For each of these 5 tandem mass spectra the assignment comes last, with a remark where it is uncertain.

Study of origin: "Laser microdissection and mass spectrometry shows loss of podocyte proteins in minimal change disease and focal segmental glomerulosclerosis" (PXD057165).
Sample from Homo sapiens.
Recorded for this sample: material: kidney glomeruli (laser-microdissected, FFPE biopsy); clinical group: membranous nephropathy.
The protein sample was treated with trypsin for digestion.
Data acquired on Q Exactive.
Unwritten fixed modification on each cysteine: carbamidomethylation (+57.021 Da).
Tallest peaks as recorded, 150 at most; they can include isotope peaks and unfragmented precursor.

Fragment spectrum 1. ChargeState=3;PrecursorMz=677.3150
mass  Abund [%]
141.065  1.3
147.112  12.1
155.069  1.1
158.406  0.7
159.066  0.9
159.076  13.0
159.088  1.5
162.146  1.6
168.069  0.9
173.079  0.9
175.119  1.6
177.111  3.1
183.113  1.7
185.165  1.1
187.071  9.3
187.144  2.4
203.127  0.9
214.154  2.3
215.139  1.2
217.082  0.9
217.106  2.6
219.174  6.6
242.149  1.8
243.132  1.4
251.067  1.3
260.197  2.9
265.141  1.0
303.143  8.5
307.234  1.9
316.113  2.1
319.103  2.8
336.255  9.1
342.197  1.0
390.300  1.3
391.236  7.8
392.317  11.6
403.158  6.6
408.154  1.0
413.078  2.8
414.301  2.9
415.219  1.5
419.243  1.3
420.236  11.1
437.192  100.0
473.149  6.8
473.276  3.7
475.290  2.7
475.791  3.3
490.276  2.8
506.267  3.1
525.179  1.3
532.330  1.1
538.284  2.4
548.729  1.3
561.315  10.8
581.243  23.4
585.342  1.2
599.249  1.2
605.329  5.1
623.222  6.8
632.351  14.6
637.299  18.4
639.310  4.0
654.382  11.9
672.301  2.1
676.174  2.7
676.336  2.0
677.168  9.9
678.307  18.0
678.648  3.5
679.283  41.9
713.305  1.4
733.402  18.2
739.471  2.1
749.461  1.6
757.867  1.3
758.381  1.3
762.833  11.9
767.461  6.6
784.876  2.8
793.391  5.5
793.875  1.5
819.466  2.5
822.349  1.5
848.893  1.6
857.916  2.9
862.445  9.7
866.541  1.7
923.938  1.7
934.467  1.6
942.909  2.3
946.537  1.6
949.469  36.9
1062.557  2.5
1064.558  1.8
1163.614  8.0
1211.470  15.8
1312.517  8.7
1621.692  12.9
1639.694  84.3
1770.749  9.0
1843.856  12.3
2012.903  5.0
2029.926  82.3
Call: DAEEAISQTIDTIVDMIK plus a calcium ion in place of two protons (+37.947 Da), site not determined
Certainty: probable, 90%
Alternative assignments: none
Species: Homo sapiens
Fragment annotation: 1639.694: b15; 2029.926: precursor; 1211.470: b11; 159.076: a2; 1621.692: b15-H2O; 1843.856: y16; 147.112: y1; 187.071: b2; 1770.749: b16; 1312.517: b12; 391.236: y3; 793.391: y14++; 605.329: y5; 506.267: y4; 857.916: y15++; 260.197: y2; 784.876: y14-NH3++; 819.466: y7; 316.113: b3; 757.867: y13++

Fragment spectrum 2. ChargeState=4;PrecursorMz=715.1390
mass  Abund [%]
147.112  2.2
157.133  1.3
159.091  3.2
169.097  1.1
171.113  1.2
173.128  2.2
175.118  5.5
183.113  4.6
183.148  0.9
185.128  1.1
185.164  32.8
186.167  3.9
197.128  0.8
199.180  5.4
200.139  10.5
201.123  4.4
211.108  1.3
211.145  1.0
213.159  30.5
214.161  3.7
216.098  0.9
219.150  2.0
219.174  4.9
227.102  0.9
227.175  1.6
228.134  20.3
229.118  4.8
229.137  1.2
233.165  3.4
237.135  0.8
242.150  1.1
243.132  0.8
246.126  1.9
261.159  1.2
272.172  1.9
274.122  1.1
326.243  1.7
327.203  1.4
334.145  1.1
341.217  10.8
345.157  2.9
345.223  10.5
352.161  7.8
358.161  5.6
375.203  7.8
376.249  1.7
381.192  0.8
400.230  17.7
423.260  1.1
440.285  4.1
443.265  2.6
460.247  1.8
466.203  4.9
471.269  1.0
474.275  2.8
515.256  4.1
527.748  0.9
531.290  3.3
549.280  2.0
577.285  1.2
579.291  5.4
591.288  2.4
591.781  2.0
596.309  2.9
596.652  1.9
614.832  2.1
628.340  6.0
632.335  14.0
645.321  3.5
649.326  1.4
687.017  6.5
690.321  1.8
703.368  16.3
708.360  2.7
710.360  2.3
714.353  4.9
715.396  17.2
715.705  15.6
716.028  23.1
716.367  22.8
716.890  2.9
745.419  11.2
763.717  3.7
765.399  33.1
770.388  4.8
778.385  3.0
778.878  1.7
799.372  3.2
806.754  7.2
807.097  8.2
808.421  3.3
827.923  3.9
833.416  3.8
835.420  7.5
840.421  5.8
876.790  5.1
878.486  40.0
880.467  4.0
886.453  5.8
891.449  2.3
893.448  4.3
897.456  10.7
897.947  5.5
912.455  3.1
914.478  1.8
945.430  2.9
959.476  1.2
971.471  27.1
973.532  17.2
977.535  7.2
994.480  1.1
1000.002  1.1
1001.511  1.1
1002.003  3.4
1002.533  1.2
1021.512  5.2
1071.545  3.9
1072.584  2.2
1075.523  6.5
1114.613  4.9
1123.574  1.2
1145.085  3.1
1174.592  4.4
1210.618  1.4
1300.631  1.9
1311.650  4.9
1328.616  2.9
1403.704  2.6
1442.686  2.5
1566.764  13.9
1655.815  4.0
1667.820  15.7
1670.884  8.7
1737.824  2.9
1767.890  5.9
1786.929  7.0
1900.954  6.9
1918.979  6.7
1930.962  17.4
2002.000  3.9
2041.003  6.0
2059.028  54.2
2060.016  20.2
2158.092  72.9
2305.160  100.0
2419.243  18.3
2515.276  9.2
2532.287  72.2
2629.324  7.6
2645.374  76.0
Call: VLINLFVGTDDK[Methyl]NSVNHVIHIDQPR
Certainty: uncertain, 45%
Alternative assignments: VLINLFVGTD[Methyl]DKNSVNHVIHIDQPR - outside chance, 35%; VLINLFVGTDD[Methyl]KNSVNHVIHIDQPR - outside chance, 5%
The fragments leave the site open.
Species: Homo sapiens
Fragment annotation, taking the likeliest candidate: 2305.160: y20; 2645.374: y23; 2158.092: y19; 2532.287: y22; 2059.028: y18; 878.486: y7; 765.399: y6; 185.164: a2; 213.159: b2; 228.134: int(IN); 2060.016: y18 isotope; 400.230: y3; 341.217: int(LIN); 200.139: int(IN-CO); 2515.276: y22-NH3; 375.203: int(NLF); 806.754: y21+++; 1900.954: y16; 687.017: y18+++; 628.340: y5; 2041.003: y18-H2O; 175.118: y1; 199.180: int(LI-CO); 1021.512: y18-NH3++; 1114.613: y9; 229.118: int(ID); 201.123: int(ID-CO); 440.285: b4; 515.256: y4; 186.167: a2 isotope; 2002.000: y17; 214.161: b2 isotope; 233.165: int(LF-CO); 614.832: y10++; 272.172: y2; 326.243: b3; 227.175: int(LI); 229.137: int(IN) isotope; 261.159: int(LF); 1001.511: y17++; 423.260: b4-NH3; 237.135: int(HV)

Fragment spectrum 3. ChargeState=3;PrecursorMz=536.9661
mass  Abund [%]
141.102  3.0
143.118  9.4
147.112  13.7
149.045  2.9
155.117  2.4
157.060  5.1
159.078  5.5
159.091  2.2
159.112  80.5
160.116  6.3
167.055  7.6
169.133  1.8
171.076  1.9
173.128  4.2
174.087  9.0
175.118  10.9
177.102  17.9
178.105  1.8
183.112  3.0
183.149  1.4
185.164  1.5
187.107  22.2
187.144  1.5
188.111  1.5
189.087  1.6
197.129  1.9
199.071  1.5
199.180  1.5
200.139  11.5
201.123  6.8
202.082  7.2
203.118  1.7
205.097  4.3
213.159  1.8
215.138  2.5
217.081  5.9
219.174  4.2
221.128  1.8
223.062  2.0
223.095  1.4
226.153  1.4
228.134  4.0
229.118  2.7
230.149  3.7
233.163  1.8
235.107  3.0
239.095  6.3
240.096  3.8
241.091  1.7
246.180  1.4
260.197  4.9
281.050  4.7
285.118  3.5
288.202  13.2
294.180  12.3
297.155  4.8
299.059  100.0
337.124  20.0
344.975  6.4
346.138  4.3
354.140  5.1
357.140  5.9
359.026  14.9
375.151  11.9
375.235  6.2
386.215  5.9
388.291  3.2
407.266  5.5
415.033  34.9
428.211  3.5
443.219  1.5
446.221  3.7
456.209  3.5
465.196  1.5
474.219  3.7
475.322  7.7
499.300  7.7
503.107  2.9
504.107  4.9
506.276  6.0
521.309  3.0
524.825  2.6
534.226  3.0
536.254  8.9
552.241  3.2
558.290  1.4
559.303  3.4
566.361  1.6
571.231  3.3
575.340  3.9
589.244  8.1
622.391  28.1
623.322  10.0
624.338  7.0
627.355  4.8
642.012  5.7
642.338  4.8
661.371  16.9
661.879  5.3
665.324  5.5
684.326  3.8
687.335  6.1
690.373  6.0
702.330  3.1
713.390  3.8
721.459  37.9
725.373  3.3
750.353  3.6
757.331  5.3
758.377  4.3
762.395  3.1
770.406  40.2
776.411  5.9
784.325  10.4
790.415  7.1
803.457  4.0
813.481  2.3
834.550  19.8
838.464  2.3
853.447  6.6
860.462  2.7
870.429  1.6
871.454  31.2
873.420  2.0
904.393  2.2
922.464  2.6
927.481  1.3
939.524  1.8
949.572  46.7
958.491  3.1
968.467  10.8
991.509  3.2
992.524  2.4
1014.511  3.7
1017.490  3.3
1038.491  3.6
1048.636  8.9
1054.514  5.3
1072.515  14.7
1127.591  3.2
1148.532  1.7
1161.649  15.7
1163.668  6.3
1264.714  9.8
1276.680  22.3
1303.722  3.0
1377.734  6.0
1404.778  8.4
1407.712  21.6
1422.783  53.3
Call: SVTGTDVDIVFSKVK[Methyl]
Certainty: uncertain, 40%
Alternative assignments: SVTGTDVDIVFSK[Methyl]VK - outside chance, 30%
The fragments leave the site open.
Fragment annotation, taking the likeliest candidate: 159.112: a2; 1422.783: y13; 949.572: y8; 721.459: y6; 622.391: y5; 187.107: b2; 834.550: y7; 661.371: y12++; 375.151: int(TGTD); 1264.714: y11; 143.118: y1-H2O; 1048.636: y9; 1404.778: y13-H2O; 475.322: y4; 160.116: a2 isotope; 1163.668: y10; 757.331: b8-H2O; 260.197: y2; 446.221: b5; 428.211: b5-H2O; 388.291: y3; 1303.722: y12-H2O; 524.825: y9++; 188.111: b2 isotope

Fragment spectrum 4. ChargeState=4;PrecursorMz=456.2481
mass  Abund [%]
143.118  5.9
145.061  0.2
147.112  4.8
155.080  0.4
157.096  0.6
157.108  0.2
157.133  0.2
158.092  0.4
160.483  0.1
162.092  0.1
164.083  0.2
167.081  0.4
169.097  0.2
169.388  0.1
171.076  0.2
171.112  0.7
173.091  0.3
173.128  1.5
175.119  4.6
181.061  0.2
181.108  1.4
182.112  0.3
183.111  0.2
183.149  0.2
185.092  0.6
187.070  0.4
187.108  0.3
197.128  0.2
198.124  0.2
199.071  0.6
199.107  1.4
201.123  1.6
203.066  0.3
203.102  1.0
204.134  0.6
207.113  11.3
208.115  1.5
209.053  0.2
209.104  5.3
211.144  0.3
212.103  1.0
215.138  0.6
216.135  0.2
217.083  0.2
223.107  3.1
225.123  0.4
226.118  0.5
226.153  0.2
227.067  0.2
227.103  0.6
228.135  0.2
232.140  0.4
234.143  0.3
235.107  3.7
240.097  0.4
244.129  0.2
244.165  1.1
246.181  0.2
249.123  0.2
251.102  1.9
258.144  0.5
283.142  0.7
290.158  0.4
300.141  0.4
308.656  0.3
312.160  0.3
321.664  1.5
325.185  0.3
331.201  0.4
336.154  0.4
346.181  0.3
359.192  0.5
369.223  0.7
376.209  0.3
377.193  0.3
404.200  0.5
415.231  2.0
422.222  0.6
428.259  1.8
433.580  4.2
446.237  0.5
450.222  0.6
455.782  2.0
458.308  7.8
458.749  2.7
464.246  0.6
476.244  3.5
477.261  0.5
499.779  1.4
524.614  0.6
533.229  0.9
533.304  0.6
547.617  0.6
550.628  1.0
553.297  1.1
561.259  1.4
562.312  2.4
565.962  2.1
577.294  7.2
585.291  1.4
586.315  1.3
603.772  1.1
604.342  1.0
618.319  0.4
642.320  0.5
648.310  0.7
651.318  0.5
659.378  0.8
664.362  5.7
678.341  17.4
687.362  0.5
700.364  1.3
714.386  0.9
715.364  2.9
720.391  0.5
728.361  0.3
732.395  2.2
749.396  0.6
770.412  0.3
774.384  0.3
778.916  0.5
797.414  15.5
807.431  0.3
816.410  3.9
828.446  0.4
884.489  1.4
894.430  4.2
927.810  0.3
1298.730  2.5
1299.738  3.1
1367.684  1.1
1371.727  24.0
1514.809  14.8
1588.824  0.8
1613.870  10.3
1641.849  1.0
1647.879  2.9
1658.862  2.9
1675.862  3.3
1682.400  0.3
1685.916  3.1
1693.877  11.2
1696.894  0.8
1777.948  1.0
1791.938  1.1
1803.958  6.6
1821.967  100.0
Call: HAVSEGTK[Methyl]AVTK[Methyl]YTSSK
Certainty: outside chance, 35%
Alternative assignments: none
Fragment annotation: 1821.967: precursor; 1514.809: y14; 1613.870: y15; 209.104: b2; 147.112: y1; 433.580: y12+++; 1675.862: b16; 1299.738: y12 isotope; 1647.879: a16; 1298.730: y12; 562.312: y16+++; 181.108: a2; 499.779: y9++; 585.291: y5; 203.102: y4-NH3++; 714.386: y13++; 1588.824: b15; 422.222: y4; 749.396: y14-NH3++; 404.200: b8-NH3++; 828.446: y7; 290.158: b3-H2O; 234.143: y2; 377.193: b4-H2O; 807.431: y15++; 182.112: a2 isotope; 216.135: y2-H2O

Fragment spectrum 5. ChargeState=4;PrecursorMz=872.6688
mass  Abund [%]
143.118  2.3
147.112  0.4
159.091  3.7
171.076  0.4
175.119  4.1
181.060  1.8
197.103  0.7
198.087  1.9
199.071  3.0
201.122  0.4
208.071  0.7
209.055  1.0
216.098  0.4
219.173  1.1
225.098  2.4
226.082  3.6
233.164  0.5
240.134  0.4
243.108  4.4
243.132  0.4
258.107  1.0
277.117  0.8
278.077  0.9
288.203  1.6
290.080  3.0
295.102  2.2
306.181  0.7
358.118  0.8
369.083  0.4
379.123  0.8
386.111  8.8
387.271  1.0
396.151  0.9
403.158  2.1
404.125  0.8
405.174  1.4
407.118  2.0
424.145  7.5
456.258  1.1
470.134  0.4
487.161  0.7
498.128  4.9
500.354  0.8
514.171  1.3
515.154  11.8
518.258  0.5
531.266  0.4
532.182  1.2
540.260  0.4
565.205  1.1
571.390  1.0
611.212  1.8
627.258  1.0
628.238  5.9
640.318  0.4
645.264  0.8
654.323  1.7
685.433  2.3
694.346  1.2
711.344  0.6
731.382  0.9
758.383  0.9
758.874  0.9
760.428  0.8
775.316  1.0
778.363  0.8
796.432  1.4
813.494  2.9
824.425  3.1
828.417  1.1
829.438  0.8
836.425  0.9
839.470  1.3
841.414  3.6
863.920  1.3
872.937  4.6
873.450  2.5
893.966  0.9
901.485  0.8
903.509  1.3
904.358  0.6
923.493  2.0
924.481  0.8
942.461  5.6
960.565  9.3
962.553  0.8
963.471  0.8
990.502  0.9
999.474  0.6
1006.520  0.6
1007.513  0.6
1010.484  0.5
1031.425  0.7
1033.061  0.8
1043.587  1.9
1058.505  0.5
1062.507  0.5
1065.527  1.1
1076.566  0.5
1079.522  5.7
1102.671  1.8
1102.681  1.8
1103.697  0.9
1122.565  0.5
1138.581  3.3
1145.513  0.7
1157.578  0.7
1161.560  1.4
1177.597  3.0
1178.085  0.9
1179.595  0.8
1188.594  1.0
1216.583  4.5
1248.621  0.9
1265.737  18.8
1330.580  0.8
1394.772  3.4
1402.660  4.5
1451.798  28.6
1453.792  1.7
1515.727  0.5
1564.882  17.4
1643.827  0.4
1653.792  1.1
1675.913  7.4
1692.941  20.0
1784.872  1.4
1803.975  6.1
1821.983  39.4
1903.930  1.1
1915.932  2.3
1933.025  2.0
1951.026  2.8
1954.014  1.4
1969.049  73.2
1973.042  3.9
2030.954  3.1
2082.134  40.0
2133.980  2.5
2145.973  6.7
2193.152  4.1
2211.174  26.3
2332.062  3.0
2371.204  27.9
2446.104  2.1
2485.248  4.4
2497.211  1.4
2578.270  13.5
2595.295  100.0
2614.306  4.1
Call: YPIE[Methyl]HGIVTNWDDM[Oxidation]EK[Methyl]IWHHTFYNELR
Certainty: outside chance, 25%
Alternative assignments: YPIE[Methyl]HGIVTNWDDM[Oxidation]E[Methyl]KIWHHTFYNELR - outside chance, 5%
The fragments leave the site open.
Fragment annotation, taking the likeliest candidate: 2145.973: y16-H2O; 1079.522: y8; 942.461: y7; 1216.583: y9; 1402.660: y10; 243.108: b2-H2O; 175.119: y1; 159.091: imm W; 841.414: y6; 1138.581: b10; 2030.954: y15-H2O; 824.425: b7; 2332.062: y17-H2O; 1915.932: y14-H2O; 2446.104: y18-H2O; 923.493: b8; 654.323: b5; 288.203: y2; 796.432: a7; 694.346: y5; 1653.792: y26-H2O++; 758.383: y11++; 829.438: y12++; 1006.520: b9-H2O; 711.344: b6; 1515.727: y11; 1062.507: y8-NH3; 531.266: y8-H2O++; 540.260: y8++